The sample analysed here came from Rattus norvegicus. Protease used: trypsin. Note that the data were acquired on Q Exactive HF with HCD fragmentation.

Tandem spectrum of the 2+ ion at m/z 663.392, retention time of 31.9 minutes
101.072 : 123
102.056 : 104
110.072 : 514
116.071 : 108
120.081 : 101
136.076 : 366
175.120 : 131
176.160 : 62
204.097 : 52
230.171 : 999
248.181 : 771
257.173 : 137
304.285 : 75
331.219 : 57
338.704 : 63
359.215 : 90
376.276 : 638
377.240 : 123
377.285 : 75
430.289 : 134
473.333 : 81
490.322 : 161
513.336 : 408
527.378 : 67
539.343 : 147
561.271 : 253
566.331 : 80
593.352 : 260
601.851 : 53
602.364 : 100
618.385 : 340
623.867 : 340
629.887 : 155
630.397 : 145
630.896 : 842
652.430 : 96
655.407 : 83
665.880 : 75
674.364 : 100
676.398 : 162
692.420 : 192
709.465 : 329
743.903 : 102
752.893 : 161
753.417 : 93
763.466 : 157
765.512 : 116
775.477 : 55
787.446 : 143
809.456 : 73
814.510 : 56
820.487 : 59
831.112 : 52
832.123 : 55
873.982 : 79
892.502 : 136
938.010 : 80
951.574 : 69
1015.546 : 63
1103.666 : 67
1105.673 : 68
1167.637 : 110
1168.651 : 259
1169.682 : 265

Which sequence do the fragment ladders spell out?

Given a precursor m/z of 663.392 and a charge of 2+, the neutral mass equals 1324.769 Da.

From a start of water plus a proton (19.018), the y ions read from the C-terminal end:
y1 376.276: +357.258 = K(+229.16)
y2 539.343: +163.067 = Y
y3 652.430: +113.087 = L/I
y4 765.512: +113.082 = L/I
From the end of the y ladder to the whole peptide (MH+): 560.26 = a gap, not read here

b ladder, read from the N-terminal end, beginning with a proton (1.007):
b1 359.215: +358.208 = E with the terminal +229.16
b3 561.271: +202.056 = a gap (could be D + S, in either order)
b4 674.364: +113.093 = L/I
b5 787.446: +113.082 = L/I
The last b ion falls 520.32 short of MH+ minus water, which corresponds to a gap (could be K(+229.16) + Y, in either order)

Together the steps give (tmt)-E<202.056>LLYK(tmt), with each open stretch written as its mass. L = Leu or Ile.

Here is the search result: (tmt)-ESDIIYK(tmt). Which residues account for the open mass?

The gap of 202.056 is SD, calculated 202.059.
The peptide's calculated mass is 1324.764 Da.

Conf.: 0.95
Fragment assignments:
- imm(E), 102.06
- imm(Y), 136.08
- whole tag, 230.17
- a1, 331.22
- b1, 359.22
- y1, 376.28
- y2, 539.34
- b3, 561.27
- y3, 652.43
- b4, 674.36
- y4, 765.51
- b5, 787.45